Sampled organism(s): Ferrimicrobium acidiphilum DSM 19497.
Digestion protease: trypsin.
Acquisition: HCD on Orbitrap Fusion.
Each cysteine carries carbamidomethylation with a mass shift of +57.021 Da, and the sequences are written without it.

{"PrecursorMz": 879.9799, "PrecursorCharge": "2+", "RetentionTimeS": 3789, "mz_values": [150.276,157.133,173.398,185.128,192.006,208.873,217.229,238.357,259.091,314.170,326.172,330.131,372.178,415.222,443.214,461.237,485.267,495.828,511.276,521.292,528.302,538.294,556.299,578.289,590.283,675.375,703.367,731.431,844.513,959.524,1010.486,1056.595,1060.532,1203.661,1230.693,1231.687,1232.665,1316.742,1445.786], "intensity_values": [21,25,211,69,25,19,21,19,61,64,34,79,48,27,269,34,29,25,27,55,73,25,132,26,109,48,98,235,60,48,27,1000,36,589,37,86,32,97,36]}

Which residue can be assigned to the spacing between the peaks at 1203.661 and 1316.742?
The distance between the peaks is 113.081, which fits the residue mass of leucine or isoleucine (L/I), 113.084.

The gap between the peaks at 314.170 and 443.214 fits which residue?
A residue mass of 129.043, that of glutamate (E), matches the observed gap of 129.044.

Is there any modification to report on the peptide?
No, none to report.

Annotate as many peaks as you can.
521.29 y5, 731.43 y7 +PI, 844.51 y8 +I, 1056.60 y10 +PD, 1203.66 y11 +F, 1316.74 y12 +I, 1445.79 y13 +E, 185.13 b2 +LA, 314.17 b3 +E, 443.21 b4 +E, 556.30 b5 +I, 703.37 b6 +F, 538.29 b5-H2O, 157.13 a2, 528.30 a5, 675.38 a6, 259.09 int. EE, 326.17 int. PDI, 330.13 int. AEE, 372.18 int. EEI

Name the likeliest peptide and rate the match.
LAEEIFPDIPISLSSK
Certainty: 0.99

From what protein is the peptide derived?
Acetophenone carboxylase gamma subunit (apc3, A0A0D8FV97), residues 180 to 195.